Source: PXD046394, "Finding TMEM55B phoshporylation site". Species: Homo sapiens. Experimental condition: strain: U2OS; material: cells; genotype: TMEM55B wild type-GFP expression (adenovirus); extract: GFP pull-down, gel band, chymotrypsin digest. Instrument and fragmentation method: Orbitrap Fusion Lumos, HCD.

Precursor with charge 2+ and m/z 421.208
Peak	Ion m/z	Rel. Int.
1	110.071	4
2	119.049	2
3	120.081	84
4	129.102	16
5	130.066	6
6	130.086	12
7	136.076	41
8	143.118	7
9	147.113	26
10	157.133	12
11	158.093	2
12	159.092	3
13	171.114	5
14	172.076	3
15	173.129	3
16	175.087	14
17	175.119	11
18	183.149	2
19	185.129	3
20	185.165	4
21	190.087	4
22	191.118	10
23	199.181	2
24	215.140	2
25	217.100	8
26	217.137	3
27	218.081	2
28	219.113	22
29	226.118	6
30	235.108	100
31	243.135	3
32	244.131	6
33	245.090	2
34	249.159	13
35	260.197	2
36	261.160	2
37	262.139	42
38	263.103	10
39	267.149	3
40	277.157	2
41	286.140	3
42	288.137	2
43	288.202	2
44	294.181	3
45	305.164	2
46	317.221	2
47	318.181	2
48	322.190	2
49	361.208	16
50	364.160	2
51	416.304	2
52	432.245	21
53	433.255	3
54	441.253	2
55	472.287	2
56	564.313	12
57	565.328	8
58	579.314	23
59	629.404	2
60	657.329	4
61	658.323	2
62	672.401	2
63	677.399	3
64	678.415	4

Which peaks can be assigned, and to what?
| m/z | ion |
|---|---|
| 147.113 | y1 +K |
| 262.139 | y2 +D |
| 361.208 | y3 +V |
| 432.245 | y4 +A |
| 579.314 | y5 +F |
| 263.103 | b2 +DF |
| 129.102 | y1-H2O |
| 130.086 | y1-NH3 |
| 244.131 | y2-H2O |
| 245.090 | b2-H2O |
| 235.108 | a2 |
| 143.118 | int. AV-CO |
| 171.114 | int. AV |
| 191.118 | int. FA-CO |
| 219.113 | int. FA |
| 286.140 | int. AVD |
| 318.181 | int. FAV |
| 120.081 | immonium F |

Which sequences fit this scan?
DFFAVDK [near certain]

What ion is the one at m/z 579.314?
Peak m/z 579.314 -> y5: the last 5 residues (FAVDK), charge 1+.